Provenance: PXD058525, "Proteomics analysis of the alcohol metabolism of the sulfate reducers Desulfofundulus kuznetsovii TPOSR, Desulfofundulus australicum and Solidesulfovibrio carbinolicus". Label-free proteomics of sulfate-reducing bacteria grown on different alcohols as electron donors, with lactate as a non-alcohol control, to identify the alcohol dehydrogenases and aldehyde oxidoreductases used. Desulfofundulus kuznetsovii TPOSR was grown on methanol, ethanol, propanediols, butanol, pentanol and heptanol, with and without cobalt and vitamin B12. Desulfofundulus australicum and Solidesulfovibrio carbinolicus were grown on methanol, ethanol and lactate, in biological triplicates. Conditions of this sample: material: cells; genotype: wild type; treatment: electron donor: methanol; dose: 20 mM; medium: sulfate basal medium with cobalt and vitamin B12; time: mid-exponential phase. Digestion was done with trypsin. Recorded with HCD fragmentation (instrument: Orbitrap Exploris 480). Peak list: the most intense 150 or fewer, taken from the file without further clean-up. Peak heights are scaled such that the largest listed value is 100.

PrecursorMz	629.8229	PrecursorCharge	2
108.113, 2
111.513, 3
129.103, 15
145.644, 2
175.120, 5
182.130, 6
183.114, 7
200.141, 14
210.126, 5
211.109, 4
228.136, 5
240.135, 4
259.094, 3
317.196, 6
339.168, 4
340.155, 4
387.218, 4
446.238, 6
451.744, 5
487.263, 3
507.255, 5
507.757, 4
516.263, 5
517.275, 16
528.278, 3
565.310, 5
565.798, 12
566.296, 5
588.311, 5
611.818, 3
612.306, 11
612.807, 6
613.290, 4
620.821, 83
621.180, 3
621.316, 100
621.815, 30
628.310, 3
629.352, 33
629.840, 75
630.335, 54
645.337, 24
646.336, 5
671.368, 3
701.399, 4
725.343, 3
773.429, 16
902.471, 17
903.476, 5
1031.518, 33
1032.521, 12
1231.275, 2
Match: QVEEKQAEAAR (prob. 90%)
Formula: C51H87N17O20; Precursor mass error: -0.1 ppm; Share of listed intensity explained: 63%; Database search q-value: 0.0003; Protein: Methyl-accepting chemotaxis protein (C3Y92_13485, A0A4P6HPY8); Location: 336-346
Explained peaks:
y1: 175.120
y3: 317.196
y4: 446.238
y5: 517.275
y6: 645.337
y7: 773.429
y7(2+): 387.218
y8: 902.471
y8(2+): 451.744
y9: 1031.518
y9(2+): 516.263
y10(2+): 565.798
b2: 228.136
b9(2+): 507.255
b2-H2O: 210.126
b2-NH3: 211.109
b3-H2O: 339.168
b3-NH3: 340.155
b6-NH3: 725.343
a2: 200.141
parent-H2O(2+): 620.821
parent-NH3(2+): 621.316
internal EE: 259.094
b9(2+) 13C: 507.757
y10(2+) 13C: 566.296
parent-NH3(2+) 13C: 621.815
y6 13C: 646.336
y8 13C: 903.476
y9 13C: 1032.521